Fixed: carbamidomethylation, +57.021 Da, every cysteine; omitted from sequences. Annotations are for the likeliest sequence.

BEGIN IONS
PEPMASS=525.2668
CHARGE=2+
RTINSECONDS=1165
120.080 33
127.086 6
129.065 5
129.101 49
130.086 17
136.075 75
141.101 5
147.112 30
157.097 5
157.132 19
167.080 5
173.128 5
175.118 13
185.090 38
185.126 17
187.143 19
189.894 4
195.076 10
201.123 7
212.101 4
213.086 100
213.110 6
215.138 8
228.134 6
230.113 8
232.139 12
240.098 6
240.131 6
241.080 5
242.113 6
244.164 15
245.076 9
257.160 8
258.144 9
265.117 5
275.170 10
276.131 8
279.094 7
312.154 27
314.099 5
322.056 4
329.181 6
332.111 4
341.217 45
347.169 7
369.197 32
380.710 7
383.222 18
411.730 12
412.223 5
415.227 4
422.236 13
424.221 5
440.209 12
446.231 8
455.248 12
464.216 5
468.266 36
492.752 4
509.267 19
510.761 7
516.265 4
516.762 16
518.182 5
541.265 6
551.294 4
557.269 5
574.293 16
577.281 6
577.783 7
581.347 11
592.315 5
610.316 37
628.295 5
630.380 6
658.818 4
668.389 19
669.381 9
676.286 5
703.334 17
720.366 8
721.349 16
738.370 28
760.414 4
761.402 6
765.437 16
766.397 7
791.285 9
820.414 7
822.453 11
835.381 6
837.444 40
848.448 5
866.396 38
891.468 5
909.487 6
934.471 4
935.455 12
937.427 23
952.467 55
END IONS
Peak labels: 120.08 is imm F; 129.10 is y1-H2O+; 130.09 is y1-NH3+; 147.11 is y1+; 185.09 is a2+; 195.08 is b2-H2O+; 212.10 is internal QT-H2O; 213.09 is b2+; 228.13 is internal VQ; 230.11 is internal QT; 257.16 is y2-H2O+; 258.14 is y2-NH3+; 275.17 is y2+; 276.13 is internal FQ; 312.15 is b3+; 329.18 is internal VQT; 422.24 is y3+; 440.21 is b4+; 509.27 is y4+; 516.27 is p-H2O++; 541.27 is b5+; 592.32 is y5-H2O+; 610.32 is y5+; 628.30 is b6+; 720.37 is y6-H2O+; 721.35 is y6-NH3+; 738.37 is y6+; 820.41 is y7-NH3+; 837.44 is y7+; 934.47 is y8-H2O+; 935.46 is y8-NH3+; 952.47 is y8+
Peptide candidates:
1. PDVQTSFQK 99%
Chemical formula: C46H72N12O16; Intensity explained: 46%; Species: Caenorhabditis elegans; Neutral mass: 1048.519 Da; Specificity: one end was not made by the enzyme

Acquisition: In terms of species, the sample is from Caenorhabditis elegans. Experimental condition: material: embryos; treatment: heat stress (26 °C); extract: GFP-Trap immunoprecipitation. The sample was digested using trypsin. Which instrument and fragmentation? Orbitrap Exploris 480 and HCD.